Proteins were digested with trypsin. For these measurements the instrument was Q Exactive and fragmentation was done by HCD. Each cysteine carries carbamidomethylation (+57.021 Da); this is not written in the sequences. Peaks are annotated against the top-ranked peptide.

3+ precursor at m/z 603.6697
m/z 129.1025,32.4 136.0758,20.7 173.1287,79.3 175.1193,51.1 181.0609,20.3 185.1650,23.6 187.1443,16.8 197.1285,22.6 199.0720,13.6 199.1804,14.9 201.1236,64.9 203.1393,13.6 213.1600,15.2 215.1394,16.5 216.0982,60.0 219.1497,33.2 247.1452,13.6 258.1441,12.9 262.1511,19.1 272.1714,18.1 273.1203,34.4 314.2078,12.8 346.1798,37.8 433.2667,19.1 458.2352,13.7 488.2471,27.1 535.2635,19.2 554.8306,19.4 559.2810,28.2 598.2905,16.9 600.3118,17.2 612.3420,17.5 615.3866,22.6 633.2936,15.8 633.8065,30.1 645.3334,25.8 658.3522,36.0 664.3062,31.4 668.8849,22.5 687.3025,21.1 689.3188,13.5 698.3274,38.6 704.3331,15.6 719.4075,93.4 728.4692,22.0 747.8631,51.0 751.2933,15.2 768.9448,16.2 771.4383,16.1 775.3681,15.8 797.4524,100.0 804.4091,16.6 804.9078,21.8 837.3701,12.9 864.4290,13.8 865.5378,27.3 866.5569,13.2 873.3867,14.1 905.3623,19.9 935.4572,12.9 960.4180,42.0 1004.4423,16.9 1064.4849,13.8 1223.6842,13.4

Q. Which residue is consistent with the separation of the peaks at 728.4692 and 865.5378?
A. With a residue mass of 137.0589, histidine (H) matches the gap of 137.0686.

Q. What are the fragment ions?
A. 175.1193 = y_1 | 199.0720 = b_2-NH3 | 216.0982 = b_2 | 258.1441 = internal-GVT | 273.1203 = b_3 | 314.2078 = internal-VTI | 433.2667 = y_7(2+) | 554.8306 = y_9(2+) | 612.3420 = y_10(2+) | 615.3866 = y_5 | 668.8849 = y_11(2+) | 719.4075 = y_12(2+) | 728.4692 = y_6 | 768.9448 = y_13(2+) | 797.4524 = y_14(2+) | 865.5378 = y_7 | 1223.6842 = y_10

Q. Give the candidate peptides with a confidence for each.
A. SQGVTIDDKHLEVIVR (99%)